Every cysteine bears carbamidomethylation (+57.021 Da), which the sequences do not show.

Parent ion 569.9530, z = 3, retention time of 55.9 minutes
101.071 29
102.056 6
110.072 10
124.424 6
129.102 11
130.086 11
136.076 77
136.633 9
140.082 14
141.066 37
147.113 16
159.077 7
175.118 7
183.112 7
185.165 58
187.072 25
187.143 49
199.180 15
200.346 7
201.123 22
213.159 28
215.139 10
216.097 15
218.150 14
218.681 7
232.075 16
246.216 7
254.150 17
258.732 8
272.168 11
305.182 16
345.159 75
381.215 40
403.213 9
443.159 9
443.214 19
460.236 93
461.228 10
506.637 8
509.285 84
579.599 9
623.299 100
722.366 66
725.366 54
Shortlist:
  TIGQDEASAIVYGMPR [good, 90%]
PTMs: none
Calculated mass: 1706.8298 Da
Cleavages seen: 7 of 15
From protein: Protein-glutamate methylesterase/protein-glutamine glutaminase (cheB, A0AA87NU91)
Residues: 343-358
Order taken from the database: T1-I2, G3-I10
Peaks accounted for: 101.071 [imm Q], 102.056 [imm E], 136.076 [imm Y], 175.118 [y(1)], 187.143 [a(2)], 215.139 [b(2)], 254.150 [b(3)-H2O], 272.168 [y(2)], 403.213 [y(3)], 443.214 [y(4)-NH3], 460.236 [y(4)], 623.299 [y(5)], 722.366 [y(6)]

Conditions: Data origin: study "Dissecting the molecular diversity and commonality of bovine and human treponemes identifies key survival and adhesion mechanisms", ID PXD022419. Experimental condition: material: cell pellet. Enzyme: trypsin. Source instrument: Q Exactive.